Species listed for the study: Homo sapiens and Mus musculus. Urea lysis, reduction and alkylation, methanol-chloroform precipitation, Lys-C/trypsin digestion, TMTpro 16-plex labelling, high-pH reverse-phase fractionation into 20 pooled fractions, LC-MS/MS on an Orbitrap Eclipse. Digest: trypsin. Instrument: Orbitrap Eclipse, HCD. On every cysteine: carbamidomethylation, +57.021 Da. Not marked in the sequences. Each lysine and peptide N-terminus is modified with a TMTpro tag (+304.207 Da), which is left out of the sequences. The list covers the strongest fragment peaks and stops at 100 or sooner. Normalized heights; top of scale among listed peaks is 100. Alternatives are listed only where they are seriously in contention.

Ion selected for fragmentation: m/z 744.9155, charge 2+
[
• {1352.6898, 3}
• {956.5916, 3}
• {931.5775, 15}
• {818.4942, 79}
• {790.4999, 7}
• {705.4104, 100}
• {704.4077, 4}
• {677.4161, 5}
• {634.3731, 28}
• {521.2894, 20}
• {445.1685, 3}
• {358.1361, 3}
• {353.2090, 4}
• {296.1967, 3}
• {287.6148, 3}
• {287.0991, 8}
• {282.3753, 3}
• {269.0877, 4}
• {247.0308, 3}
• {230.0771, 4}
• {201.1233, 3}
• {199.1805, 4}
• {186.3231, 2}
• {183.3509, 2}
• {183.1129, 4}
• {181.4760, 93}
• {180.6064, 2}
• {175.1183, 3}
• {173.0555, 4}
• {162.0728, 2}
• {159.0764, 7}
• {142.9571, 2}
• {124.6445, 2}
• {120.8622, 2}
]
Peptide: TDLALILSAGD[Dehydrated]N
Match confidence: fairly confident
Calculated monoisotopic mass: 1487.8156 Da | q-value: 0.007 | Protein's organism: Mus musculus | Precursor neutral mass: 1487.816 Da | Order not shown by the fragments: T1-D2, D11-N12
Fragment ions:
mz,ion
159.0764,internal SA
183.1129,internal LS-18
201.1233,internal LS
230.0771,y2
269.0877,y3-18
287.0991,y3
358.1361,y4
445.1685,y5
521.2894,b2
634.3731,b3
677.4161,a4
705.4104,b4
790.4999,a5
818.4942,b5
931.5775,b6